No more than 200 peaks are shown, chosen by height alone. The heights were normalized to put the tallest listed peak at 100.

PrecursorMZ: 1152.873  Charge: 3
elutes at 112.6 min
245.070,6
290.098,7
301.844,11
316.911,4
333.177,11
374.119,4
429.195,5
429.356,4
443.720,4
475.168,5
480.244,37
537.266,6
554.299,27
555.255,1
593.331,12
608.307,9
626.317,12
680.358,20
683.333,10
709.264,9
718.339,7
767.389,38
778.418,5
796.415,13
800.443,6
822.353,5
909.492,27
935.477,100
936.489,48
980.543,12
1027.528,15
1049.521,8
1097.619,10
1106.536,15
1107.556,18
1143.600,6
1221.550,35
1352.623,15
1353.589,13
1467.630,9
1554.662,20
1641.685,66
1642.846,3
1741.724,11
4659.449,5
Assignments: 333.18 (y3), 480.24 (y4), 593.33 (y5), 680.36 (y6), 767.39 (y7), 935.48 (y9), 1049.52 (y10), 1106.54 (y11), 1221.55 (y12), 1352.62 (y13), 1467.63 (y14), 1554.66 (y15), 1641.69 (y16), 626.32 (b7), 683.33 (b8), 796.42 (b9), 909.49 (b10), 980.54 (b11), 1143.60 (b12), 537.27 (b6-18), 608.31 (b7-18), 778.42 (b9-18), 290.10 (internal SSD), 374.12 (internal EDE), 475.17 (internal TEDE)
Ranking:
1) ASEGPLAGILAYTEDEVVSSDMN[Deamidated]GNPASSIFDAK	99%
Chemical formula: C148H230N36O57S; Calculated mass: 3455.5926 Da; Share of listed intensity explained: 70%; Cleavages seen: 19 of 33; Observed mass: 3455.597 Da; Stretches of unproven order: A1-A7, T13-V18, P26-A27, D32-K34

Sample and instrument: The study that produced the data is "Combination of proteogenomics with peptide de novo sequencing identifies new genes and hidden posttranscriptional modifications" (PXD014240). Source species: Sordaria macrospora. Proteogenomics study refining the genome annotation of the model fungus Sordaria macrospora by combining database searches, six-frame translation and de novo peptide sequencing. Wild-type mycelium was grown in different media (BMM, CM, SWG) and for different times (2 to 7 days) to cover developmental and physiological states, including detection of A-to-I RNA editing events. Sample details: strain: R19027 (wild type); genotype: wild type; genome: PRJNA391581; material: mycelium; time: 7 days; medium: BMM liquid medium; method: trypsin digestion, pH 8. Enzymatic digestion was performed using trypsin.